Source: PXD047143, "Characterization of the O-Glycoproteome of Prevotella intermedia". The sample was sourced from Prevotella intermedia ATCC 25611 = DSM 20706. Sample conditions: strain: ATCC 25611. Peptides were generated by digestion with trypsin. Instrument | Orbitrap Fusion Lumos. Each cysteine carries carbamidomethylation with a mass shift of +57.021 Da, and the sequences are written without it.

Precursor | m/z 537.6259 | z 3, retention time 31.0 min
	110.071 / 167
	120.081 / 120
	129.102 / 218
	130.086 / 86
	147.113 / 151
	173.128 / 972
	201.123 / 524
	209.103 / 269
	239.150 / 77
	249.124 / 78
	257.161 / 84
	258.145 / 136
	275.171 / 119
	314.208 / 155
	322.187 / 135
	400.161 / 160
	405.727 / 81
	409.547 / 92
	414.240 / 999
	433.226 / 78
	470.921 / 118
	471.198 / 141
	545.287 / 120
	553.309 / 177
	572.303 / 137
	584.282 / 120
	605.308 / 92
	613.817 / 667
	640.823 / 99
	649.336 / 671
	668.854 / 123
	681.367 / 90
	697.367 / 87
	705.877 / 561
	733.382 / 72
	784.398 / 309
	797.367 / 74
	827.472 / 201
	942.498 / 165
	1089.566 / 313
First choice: SLIAHFDVRPAEQK
Estimated probability: 0.99
PTMs: none
Calculated mass: 1609.8576 Da
Error: -1.1 ppm
Intensity explained: 91%
Cleavages seen: 9 of 13
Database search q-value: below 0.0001
Taxon: Prevotella intermedia
Fragment assignments:
* 110.071 = imm(H)
* 120.081 = imm(F)
* 129.102 = y1-H2O
* 130.086 = y1-NH3
* 147.113 = y1
* 173.128 = a2
* 201.123 = b2
* 209.103 = int(AH)
* 257.161 = y2-H2O
* 258.145 = y2-NH3
* 275.171 = y2
* 314.208 = b3
* 322.187 = int(IAH)
* 400.161 = int(HFD)
* 405.727 = y7-NH3++
* 414.240 = y7++
* 433.226 = y11+++
* 470.921 = y12+++
* 471.198 = int(AHFD)
* 545.287 = y9++
* 572.303 = y5
* 605.308 = y10-NH3++
* 613.817 = y10++
* 640.823 = y11-NH3++
* 649.336 = y11++
* 668.854 = b12++
* 697.367 = y12-NH3++
* 705.877 = y12++
* 784.398 = b7
* 827.472 = y7
* 942.498 = y8
* 1089.566 = y9